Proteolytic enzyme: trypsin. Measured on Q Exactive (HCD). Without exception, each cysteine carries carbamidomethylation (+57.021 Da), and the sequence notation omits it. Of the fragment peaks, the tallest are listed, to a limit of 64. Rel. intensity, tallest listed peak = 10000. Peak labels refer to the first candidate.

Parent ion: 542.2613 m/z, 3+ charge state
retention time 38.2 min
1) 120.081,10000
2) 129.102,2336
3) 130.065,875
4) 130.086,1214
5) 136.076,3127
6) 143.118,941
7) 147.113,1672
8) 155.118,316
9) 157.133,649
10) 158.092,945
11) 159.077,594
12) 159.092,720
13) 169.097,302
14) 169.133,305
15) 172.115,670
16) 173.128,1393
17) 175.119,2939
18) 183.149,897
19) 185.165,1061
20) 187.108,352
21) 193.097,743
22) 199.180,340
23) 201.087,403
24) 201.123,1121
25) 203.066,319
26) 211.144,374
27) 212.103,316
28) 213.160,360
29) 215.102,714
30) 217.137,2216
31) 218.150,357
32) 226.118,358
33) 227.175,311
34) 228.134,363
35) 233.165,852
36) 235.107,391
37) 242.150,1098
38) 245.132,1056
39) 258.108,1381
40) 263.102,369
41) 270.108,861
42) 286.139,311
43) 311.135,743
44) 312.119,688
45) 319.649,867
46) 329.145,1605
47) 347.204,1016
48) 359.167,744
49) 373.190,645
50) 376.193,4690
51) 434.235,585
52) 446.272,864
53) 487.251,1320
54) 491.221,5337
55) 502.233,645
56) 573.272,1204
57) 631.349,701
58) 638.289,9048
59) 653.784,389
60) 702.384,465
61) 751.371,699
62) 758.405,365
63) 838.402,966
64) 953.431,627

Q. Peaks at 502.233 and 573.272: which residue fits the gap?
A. Gap 71.039: alanine (A), residue mass 71.037.

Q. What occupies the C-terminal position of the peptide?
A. R = arginine.

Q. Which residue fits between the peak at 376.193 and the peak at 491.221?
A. Difference 115.028, in line with aspartate (D) (residue mass 115.027).

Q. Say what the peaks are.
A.
- immonium F, 120.081
- y1-NH3+, 158.092
- internal-SL-CO, 173.128
- y1+, 175.119
- internal-VD-CO, 187.108
- internal-EA, 201.087
- internal-SL, 201.123
- internal-DS, 203.066
- internal-VD, 215.102
- a2+, 217.137
- internal-FD-CO, 235.107
- internal-LQ, 242.150
- b2+, 245.132
- internal-QE, 258.108
- internal-FD, 263.102
- internal-AVD, 286.139
- y5-NH3++, 311.135
- y5++, 319.649
- internal-QEA, 329.145
- y3-NH3+, 359.167
- b3+, 373.190
- y3+, 376.193
- y4+, 491.221
- b4+, 502.233
- b5+, 573.272
- y5+, 638.289
- y6+, 751.371
- y7+, 838.402
- y8+, 953.431

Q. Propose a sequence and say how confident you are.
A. MLQEAVDSLFDNSR
Probability: 99%
Other candidates: nothing close

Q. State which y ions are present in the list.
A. y1, y3, y4, y5, y6, y7 and y8.

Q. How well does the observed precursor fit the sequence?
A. The error is +3.6 ppm relative to the theoretical m/z of 542.2594.